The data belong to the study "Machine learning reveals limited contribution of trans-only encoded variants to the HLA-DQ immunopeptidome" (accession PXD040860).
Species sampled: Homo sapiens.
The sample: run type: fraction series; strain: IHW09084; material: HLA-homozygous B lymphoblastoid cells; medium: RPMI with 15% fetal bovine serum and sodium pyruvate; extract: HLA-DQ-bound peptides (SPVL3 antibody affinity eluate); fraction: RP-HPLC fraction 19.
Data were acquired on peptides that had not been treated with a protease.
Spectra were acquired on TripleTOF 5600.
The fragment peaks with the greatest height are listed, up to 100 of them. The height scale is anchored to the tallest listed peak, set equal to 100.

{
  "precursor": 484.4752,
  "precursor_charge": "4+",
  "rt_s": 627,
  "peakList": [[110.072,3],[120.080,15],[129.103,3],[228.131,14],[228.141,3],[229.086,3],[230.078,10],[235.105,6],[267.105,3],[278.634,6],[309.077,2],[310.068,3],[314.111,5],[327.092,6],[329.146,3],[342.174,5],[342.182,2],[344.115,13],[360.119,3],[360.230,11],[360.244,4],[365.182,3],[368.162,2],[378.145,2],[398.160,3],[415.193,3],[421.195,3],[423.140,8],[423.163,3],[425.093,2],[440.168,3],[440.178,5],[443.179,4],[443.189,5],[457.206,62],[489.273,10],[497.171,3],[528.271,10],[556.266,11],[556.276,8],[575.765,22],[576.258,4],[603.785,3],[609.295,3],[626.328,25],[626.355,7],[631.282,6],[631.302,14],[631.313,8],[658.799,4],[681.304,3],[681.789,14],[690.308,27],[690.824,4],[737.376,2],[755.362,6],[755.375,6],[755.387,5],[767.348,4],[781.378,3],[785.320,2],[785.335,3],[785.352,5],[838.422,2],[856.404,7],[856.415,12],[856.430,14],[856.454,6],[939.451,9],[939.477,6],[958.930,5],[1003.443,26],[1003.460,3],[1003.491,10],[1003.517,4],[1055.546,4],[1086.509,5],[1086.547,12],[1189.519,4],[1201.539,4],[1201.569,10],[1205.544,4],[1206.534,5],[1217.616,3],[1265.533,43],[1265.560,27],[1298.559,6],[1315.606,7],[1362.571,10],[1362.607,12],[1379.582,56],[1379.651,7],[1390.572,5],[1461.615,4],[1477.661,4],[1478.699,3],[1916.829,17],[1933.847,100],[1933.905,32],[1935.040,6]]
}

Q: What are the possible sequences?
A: INNDVNDFM(+15.99)TEHERKG (firm)

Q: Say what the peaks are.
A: b(4) 457.206, y(11) 1379.582, y(11)++ 690.308, y(10) 1265.560, y(5) 626.328, y(9)++ 575.765, Imm-F 120.080, y(11)-NH3++ 681.789, b(2) 228.131, y(7) 856.430, int. NND 344.115, y(3) 360.230, y(11)-NH3 1362.571, a(5) 528.271, y(4) 489.273, y(8)-CH4SO 939.451, b(5) 556.276, y(6) 755.375, b(4)-NH3 440.178, b(3) 342.174, y(12)-NH3 1461.615, y(5)-NH3 609.295, b(7) 785.335, int. NDV 329.146, y(11)-H2O++ 681.304, Imm-H 110.072, y(8) 1003.460, y(6)-H2O 737.376, y(7)-H2O 838.422

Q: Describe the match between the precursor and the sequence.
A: The m/z should be 484.4720 in theory, so the error is +6.6 ppm.

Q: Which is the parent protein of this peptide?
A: Copper-transporting ATPase 1 (ATP7A, Q04656), residues 1195 to 1210.